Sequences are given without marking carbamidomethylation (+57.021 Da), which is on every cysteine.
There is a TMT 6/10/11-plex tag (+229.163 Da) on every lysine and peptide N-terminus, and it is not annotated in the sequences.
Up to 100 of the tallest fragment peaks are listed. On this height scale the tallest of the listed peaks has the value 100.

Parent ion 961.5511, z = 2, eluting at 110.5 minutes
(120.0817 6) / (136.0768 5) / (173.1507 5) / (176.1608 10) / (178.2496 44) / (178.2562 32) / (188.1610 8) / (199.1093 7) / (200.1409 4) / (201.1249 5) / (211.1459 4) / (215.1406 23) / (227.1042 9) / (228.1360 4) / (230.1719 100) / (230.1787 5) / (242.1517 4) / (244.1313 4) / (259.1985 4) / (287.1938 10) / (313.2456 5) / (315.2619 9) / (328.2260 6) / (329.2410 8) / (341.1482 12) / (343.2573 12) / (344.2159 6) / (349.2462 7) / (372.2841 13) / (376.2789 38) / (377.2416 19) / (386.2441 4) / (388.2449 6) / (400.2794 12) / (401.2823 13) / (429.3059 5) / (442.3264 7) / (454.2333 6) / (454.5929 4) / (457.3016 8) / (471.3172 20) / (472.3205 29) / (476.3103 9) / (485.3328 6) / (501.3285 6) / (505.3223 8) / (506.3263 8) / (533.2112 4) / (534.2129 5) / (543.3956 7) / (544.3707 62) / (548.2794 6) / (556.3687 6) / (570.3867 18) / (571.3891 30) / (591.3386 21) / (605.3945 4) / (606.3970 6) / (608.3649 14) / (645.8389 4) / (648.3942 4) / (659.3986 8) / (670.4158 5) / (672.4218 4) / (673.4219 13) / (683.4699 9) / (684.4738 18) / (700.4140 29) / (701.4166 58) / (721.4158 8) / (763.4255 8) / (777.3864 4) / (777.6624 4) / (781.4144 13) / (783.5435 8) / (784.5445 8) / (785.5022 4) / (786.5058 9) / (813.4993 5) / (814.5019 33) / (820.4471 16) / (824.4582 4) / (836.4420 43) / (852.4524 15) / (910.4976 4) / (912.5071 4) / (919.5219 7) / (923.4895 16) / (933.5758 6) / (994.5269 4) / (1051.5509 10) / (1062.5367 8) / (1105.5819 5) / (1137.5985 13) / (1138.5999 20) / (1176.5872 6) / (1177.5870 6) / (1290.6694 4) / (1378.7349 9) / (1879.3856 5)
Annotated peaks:
mz,ion
376.2789,y1 +K
544.3707,y3 +PA
659.3986,y4 +D
377.2416,b1 +F
476.3103,b2 +V
591.3386,b3 +D
781.4144,b4 +W(kyn)
852.4524,b5 +A
923.4895,b6 +A
994.5269,b7 +A
1051.5509,b8 +G
1378.7349,b11 +IVD
429.3059,y2-H2O
349.2462,a1
824.4582,a5
120.0817,imm F
230.1719,cleaved tag
Leading candidate: FVDW(kyn)AAAGIVDPAK - 0.90
Calculated mass: 1921.0715 Da
Share of listed intensity explained: 28%
Protein's organism: Desulfitobacterium hafniense
Measured neutral mass: 1921.088 Da

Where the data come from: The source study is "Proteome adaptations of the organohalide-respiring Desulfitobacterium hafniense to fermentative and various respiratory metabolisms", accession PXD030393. The sample was taken from Desulfitobacterium hafniense DCB-2. Sample conditions: strain: DCB-2; material: cells; extract: OFF-Gel peptide fraction; fraction: 01. Digestion of the proteins employed trypsin. Fragmentation was carried out by HCD, with Orbitrap Fusion Lumos as the instrument.